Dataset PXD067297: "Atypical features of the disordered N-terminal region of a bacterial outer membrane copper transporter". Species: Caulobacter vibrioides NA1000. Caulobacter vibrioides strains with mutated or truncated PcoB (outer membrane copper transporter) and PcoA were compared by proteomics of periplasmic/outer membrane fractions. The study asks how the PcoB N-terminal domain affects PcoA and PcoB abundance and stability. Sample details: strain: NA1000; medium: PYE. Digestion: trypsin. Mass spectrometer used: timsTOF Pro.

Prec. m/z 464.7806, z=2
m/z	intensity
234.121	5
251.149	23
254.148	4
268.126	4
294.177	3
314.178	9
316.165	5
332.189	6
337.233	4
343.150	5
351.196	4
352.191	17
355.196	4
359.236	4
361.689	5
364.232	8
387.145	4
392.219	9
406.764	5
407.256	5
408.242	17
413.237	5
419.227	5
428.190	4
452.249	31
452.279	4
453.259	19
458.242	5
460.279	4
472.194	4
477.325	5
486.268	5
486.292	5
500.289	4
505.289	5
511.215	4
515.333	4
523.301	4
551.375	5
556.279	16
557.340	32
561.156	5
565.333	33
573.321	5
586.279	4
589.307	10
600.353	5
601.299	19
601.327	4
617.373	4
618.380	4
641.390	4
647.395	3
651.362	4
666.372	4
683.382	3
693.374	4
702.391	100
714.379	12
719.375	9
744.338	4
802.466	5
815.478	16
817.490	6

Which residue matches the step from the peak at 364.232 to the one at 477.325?
For a gap of 113.093, the match is leucine or isoleucine (L/I), with residue mass 113.084.

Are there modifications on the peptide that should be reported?
No, none to report.

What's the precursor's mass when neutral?
From (m/z − 1.00728) × 2 we get 927.547 Da.

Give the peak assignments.
294.177 (y2), 351.196 (y3), 452.249 (y4), 565.333 (y5), 702.391 (y6), 815.478 (y7), 408.242 (y7 2+), 364.232 (b3), 477.325 (b4), 617.373 (b6-H2O), 419.227 (internal LTGF)

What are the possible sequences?
LLHLTGFK
Estimated probability: 99%

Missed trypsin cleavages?
Count: 0.

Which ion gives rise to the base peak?
m/z 702.391 is y6: the last 6 residues (HLTGFK), charge 1+.